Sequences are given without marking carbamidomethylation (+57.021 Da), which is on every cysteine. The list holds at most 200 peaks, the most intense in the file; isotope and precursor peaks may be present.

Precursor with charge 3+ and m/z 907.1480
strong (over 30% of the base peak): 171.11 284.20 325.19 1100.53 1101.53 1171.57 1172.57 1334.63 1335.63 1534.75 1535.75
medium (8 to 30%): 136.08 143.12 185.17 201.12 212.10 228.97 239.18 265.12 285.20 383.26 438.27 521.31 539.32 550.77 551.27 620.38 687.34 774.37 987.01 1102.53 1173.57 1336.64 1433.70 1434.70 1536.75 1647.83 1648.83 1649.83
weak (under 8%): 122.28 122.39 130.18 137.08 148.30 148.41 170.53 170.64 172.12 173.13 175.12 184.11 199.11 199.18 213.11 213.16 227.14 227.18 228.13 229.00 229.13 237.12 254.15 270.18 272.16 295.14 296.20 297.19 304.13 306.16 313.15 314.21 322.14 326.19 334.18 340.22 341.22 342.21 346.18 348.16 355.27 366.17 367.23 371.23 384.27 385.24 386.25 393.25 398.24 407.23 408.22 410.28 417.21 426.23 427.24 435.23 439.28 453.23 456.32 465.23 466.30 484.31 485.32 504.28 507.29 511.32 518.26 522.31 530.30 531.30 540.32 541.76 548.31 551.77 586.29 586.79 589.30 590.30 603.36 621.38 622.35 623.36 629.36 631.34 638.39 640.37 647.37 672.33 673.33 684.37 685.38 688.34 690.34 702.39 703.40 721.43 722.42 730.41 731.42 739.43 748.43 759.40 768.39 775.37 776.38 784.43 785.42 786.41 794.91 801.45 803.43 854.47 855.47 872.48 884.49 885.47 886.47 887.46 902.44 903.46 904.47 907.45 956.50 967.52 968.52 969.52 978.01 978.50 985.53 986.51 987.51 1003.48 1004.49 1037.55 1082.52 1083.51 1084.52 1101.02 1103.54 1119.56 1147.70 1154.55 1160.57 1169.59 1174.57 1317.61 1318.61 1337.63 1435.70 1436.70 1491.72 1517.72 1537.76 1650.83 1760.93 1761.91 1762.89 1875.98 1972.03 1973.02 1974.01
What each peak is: 175.12: y1 | 306.16: y2 | 453.23: y3 | 687.34: y5 | 774.37: y6 | 902.44: y7 | 1003.48: y8 | 1100.53: y9 | 550.77: y9 2+ | 1171.57: y10 | 586.29: y10 2+ | 1334.63: y11 | 1433.70: y12 | 1534.75: y13 | 1647.83: y14 | 1760.93: y15 | 1972.03: y17 | 986.51: y17 2+ | 171.11: b2 | 284.20: b3 | 383.26: b4 | 484.31: b5 | 647.37: b6 | 748.43: b7 | 1082.52: y9-H2O | 1083.51: y9-NH3 | 541.76: y9-H2O 2+ | 1154.55: y10-NH3 | 1317.61: y11-NH3 | 1517.72: y13-NH3 | 978.01: y17-NH3 2+ | 1160.57: y20-NH3 2+ | 466.30: b5-H2O | 629.36: b6-H2O | 730.41: b7-H2O | 143.12: a2 | 355.27: a4 | 456.32: a5 | 173.13: int(VT-CO) | 184.11: int(PN-CO) | 185.17: int(LV-CO) | 199.11: int(TP) | 199.18: int(LL-CO) | 201.12: int(VT) | 212.10: int(PN) | 213.16: int(LV) | 227.18: int(LL) | 228.13: int(NL) | 237.12: int(TY-CO) | 265.12: int(TY) | 295.14: int(TPN-H2O) | 296.20: int(LVT-H2O) | 313.15: int(TPN) | 314.21: int(LVT) | 325.19: int(PNL) | 334.18: int(VYA) | 348.16: int(TYT-H2O) | 366.17: int(TYT) | 426.23: int(TPNL) | 435.23: int(TVYA) | 438.27: int(PNLL) | 465.23: int(VTYT) | 539.32: int(PNLLT) | 638.39: int(PNLLTV) | 136.08: imm. Y | 137.08: imm. Y isotope | 172.12: b2 isotope | 213.11: int(PN) isotope | 285.20: b3 isotope | 326.19: int(PNL) isotope | 384.27: b4 isotope | 427.24: int(TPNL) isotope | 485.32: b5 isotope | 540.32: int(PNLLT) isotope | 551.27: y9 2+ isotope | 551.77: y9 2+ 2nd isotope | 586.79: y10 2+ isotope | 688.34: y5 isotope | 775.37: y6 isotope | 978.50: y17-NH3 2+ isotope | 987.01: y17 2+ isotope | 987.51: y17 2+ 2nd isotope | 1004.49: y8 isotope | 1101.53: y9 isotope | 1102.53: y9 2nd isotope | 1103.54: y9 3rd isotope | 1172.57: y10 isotope | 1173.57: y10 2nd isotope | 1174.57: y10 3rd isotope | 1318.61: y11-NH3 isotope | 1335.63: y11 isotope | 1336.64: y11 2nd isotope | 1337.63: y11 3rd isotope | 1434.70: y12 isotope | 1435.70: y12 2nd isotope | 1436.70: y12 3rd isotope | 1535.75: y13 isotope | 1536.75: y13 2nd isotope | 1537.76: y13 3rd isotope | 1648.83: y14 isotope | 1649.83: y14 2nd isotope | 1650.83: y14 3rd isotope | 1973.02: y17 isotope | 1974.01: y17 2nd isotope
Match: GLLVTYTPNLLTVYAPTQSPHFMR (0.99)
Elemental formula: C126H195N31O34S | Theoretical neutral mass: 2718.4203 Da | Error: +0.7 ppm | Share of listed intensity explained: 79% | Neutral mass: 2718.422 Da | Order taken from the database: G1-L2, P8-N9, P20-H21

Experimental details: Sample conditions: organism: Metallosphaera javensis; material: whole cells; treatment: none (host monoculture). Protein digestion was performed with trypsin. The instrument in this experiment was Orbitrap Exploris 480; ions were fragmented by HCD.